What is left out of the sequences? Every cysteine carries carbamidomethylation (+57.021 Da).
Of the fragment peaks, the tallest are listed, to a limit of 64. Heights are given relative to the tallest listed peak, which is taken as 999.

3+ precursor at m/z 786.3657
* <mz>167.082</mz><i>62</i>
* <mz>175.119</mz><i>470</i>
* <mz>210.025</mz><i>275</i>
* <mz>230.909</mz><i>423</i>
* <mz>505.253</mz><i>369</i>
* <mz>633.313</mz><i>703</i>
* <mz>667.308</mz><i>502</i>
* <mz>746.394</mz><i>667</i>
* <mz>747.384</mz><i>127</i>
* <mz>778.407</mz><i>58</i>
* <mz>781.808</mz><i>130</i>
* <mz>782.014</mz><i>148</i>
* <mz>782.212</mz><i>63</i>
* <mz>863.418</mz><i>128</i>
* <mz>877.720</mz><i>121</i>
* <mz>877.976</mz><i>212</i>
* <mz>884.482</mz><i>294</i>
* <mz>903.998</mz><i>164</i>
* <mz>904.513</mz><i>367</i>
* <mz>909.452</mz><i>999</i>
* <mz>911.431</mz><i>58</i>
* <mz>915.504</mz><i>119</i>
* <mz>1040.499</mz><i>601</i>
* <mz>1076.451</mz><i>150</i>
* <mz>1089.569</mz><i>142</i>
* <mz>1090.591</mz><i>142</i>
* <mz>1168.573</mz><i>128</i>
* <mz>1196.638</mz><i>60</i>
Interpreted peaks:
ion	m/z
y(1)	175.12
y(4)	505.25
y(5)	633.31
y(6)	746.39
y(7)	909.45
y(8)	1040.50
b(9)	1076.45
Best match: LDEQEQADFLQMYLQAMQR
Confidence: high
Molecular formula: C101H157N27O34S2
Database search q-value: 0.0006
Protein match: Trans-aconitate methyltransferase (tam, Q88JV2)

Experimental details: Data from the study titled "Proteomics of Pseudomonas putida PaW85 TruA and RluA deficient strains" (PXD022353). The analysed material came from Pseudomonas putida KT2440. The sample: strain: PaW85 (KT2440 isogenic); material: whole cells; genotype: wild type; medium: M9 glucose + casamino acids; time: mid-log phase. enzyme=trypsin. The instrument in this experiment was LTQ Orbitrap XL.